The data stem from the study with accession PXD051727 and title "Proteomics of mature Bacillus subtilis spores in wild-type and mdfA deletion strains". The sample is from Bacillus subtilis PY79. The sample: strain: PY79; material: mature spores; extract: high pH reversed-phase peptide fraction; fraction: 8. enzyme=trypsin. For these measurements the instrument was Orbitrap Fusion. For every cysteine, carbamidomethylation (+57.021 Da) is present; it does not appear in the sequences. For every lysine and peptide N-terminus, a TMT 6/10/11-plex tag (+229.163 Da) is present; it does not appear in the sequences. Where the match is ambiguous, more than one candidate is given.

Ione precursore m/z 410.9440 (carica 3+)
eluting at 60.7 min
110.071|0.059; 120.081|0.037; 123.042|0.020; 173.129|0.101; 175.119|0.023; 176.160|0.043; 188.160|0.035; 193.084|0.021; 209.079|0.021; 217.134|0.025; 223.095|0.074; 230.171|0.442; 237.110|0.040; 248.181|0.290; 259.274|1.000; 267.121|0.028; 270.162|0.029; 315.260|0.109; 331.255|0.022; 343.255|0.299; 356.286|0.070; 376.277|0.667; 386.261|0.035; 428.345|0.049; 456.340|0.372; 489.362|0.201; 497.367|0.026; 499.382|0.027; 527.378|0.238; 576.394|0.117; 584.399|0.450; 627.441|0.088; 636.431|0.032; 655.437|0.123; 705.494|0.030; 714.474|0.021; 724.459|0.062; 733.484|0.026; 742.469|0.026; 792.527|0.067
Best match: LLAGASLK (confidence 99%)
PTMs: only the fixed ones
Chemical formula: C51[13C]8H105N11[15N]2O14
Calculated mass: 1229.8113 Da
Explained intensity: 60%
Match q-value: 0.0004
Protein's organism: Bacillus subtilis
Precursor neutral mass: 1229.810 Da
Ions assigned: y1 = 376.277, b4 = 584.399, cleaved tag = 230.171, b2 = 456.340, b1 = 343.255, b3 = 527.378, y2 = 489.362, b5 = 655.437, y3 = 576.394, a1 = 315.260, a5 = 627.441, b6-H2O = 724.459, a2 = 428.345, a3 = 499.382, b6 = 742.469, a6 = 714.474